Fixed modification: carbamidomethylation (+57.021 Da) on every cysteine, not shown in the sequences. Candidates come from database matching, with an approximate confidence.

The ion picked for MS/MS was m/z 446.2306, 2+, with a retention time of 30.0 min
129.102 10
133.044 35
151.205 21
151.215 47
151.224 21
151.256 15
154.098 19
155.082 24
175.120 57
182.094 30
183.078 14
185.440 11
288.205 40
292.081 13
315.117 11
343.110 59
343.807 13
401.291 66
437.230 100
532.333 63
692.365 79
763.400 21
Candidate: QACMLIR
Certainty: very high
Competing matches: none close
Mods: only the fixed ones
Formula: C36H66N12O10S2
Theoretical neutral mass: 890.4466 Da
Share of listed intensity explained: 75%
Cleavages seen: 6 of 6
Neutral mass: 890.447 Da
Order not shown by the fragments: none
Annotated peaks:
129.102 10 ?
133.044 35 Imm-C(cam)
151.205 21 ?
151.215 47 ?
151.224 21 ?
151.256 15 ?
154.098 19 ?
155.082 24 ?
175.120 57 y1
182.094 30 b2-H2O
183.078 14 b2-NH3
185.440 11 ?
288.205 40 y2
292.081 13 int. CM
315.117 11 ?
343.110 59 b3-NH3
343.807 13 ?
401.291 66 y3
437.230 100 p-H2O^2+
532.333 63 y4
692.365 79 y5
763.400 21 y6

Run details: This sample is of Homo sapiens origin. The proteins were cleaved with trypsin. Recorded with HCD fragmentation (instrument: Orbitrap Eclipse).